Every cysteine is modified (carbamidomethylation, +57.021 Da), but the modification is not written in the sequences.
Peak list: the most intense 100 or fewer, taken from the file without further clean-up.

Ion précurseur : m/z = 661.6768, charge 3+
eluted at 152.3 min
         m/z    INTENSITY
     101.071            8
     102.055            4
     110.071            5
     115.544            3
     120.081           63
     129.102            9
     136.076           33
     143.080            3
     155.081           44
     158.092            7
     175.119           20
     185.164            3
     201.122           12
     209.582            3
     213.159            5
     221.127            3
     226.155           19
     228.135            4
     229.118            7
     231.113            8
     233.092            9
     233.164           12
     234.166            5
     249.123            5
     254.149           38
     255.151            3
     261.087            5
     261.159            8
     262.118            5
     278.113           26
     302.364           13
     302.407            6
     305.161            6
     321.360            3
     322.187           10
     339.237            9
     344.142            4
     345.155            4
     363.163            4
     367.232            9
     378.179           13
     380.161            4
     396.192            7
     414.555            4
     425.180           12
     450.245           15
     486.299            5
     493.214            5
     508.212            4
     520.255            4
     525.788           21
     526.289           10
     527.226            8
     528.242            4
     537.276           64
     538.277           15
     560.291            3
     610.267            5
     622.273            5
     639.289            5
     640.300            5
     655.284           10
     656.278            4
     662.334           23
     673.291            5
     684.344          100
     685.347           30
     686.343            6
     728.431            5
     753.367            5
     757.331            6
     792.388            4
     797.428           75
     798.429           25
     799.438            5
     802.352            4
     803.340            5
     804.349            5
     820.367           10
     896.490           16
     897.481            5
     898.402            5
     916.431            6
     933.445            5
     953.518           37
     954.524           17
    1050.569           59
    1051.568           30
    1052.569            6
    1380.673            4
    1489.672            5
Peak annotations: 101.071 [immonium Q], 120.081 [immonium F], 136.076 [immonium Y], 155.081 [internal PG], 158.092 [y1-NH3], 175.119 [y1], 185.164 [internal VL-CO], 213.159 [internal VL], 221.127 [internal FT-CO], 231.113 [internal FT-H2O], 233.164 [internal FL-CO], 249.123 [internal FT], 254.149 [internal PGV], 255.151 [internal PGV M+1], 261.087 [b2-NH3], 261.159 [internal FL], 262.118 [internal NF], 278.113 [b2], 305.161 [y2-NH3], 322.187 [y2], 345.155 [internal FSQ-H2O], 363.163 [internal FSQ], 367.232 [internal LPGV], 378.179 [internal FFT-H2O], 396.192 [internal FFT], 425.180 [b3], 450.245 [y3], 520.255 [y4-NH3], 525.788 [y9²⁺], 526.289 [y9²⁺ M+1], 537.276 [y4], 538.277 [y4 M+1], 655.284 [b5-H2O], 656.278 [b5-H2O M+1], 673.291 [b5], 684.344 [y5], 685.347 [y5 M+1], 686.343 [y5 M+2], 797.428 [y6], 798.429 [y6 M+1], 799.438 [y6 M+2], 802.352 [b6-H2O], 803.340 [b6-NH3], 820.367 [b6], 896.490 [y7], 897.481 [y7 M+1], 933.445 [b7], 953.518 [y8], 954.524 [y8 M+1], 1050.569 [y9], 1051.568 [y9 M+1], 1052.569 [y9 M+2]
Putative peptide: YNFFTFLPGVLFSQFR (0.99)
Chemical formula: C100H135N21O22
Theoretical neutral mass: 1982.0091 Da
Precursor mass error: -0.2 ppm
Explained intensity: 79%
Bond coverage: 13 of 15
Observed mass: 1982.009 Da
Order not shown by the fragments: Y1-N2, F4-T5

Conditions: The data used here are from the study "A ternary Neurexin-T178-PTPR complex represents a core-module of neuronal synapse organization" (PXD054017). The study's record names Mus musculus and Rattus norvegicus. Sample conditions: material: brain membrane fraction; treatment: none (input membranes); method: Q Exactive HF-X, HCD top25. Protein cleavage by trypsin. The method of fragmentation was HCD.